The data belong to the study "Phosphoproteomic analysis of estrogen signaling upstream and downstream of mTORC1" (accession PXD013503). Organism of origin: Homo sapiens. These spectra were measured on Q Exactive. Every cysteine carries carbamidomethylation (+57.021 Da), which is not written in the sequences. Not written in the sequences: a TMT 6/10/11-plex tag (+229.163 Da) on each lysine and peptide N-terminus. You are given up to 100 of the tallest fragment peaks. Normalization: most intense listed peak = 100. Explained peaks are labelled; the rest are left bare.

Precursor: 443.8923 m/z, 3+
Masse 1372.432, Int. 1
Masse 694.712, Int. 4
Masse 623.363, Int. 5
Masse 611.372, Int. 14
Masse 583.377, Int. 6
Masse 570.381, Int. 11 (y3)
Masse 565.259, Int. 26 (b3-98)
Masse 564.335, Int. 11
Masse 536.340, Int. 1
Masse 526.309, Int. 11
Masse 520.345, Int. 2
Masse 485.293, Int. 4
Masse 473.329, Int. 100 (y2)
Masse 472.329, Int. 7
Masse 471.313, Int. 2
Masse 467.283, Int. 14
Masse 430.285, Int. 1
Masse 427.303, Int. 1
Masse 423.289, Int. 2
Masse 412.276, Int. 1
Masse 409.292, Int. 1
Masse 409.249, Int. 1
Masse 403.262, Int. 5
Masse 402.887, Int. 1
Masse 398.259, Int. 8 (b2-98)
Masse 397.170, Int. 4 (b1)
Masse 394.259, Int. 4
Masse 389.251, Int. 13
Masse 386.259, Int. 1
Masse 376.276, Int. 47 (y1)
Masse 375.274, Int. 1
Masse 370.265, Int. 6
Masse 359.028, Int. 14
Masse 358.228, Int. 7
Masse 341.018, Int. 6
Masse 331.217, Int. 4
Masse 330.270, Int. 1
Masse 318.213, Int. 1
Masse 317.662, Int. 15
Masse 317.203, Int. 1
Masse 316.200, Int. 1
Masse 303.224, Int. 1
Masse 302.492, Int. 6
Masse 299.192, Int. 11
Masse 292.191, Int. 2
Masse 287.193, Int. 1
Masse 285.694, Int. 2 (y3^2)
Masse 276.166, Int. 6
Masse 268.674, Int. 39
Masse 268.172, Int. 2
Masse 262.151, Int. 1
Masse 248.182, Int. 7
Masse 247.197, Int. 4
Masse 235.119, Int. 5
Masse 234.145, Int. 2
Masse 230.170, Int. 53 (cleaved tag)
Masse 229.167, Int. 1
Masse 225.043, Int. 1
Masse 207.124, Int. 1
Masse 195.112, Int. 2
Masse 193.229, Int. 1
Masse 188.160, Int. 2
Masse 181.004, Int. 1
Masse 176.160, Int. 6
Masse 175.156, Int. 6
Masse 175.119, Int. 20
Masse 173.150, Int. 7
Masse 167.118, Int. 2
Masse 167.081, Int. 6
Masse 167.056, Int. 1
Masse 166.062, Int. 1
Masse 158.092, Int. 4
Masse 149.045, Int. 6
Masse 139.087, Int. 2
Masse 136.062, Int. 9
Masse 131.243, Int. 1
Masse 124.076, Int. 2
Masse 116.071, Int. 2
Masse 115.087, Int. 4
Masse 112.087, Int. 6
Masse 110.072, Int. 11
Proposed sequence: S[+79.9663]VS[+79.9663]PPPK
How sure: very high
Intensity explained: 41% | Cleavages seen: 4 of 6 | From protein: Serine/arginine-rich splicing factor 6 (SRSF6, Q13247) | Protein positions: 314-320 | Species: Homo sapiens | Measured neutral mass: 1328.655 Da